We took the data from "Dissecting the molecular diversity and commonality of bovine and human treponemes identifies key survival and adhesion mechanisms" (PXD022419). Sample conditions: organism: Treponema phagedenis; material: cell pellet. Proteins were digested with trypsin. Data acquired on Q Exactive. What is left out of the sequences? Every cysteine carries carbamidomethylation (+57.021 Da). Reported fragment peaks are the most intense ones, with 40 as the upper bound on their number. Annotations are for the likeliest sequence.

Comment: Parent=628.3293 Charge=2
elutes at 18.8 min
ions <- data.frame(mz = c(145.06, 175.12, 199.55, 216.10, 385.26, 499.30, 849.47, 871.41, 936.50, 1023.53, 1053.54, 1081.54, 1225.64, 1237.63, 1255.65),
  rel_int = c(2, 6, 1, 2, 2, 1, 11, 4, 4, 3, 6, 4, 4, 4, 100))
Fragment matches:
175.12 y1
385.26 y3
499.30 y4
145.06 b2
216.10 b3
871.41 b9
1081.54 b11
849.47 y7-NH3
936.50 y8-NH3
1023.53 y9-NH3
1053.54 a11
1255.65 precursor
Top candidate: SGASSPNRNPLR [90%]
Error: +0.9 ppm; Bonds covered: 5 of 11; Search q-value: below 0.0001; Source protein: Pyrophosphate--fructose 6-phosphate 1-phosphotransferase (pfp, A0A0B7GS32); Stretches of unproven order: S1-G2, S4-R8, P10-L11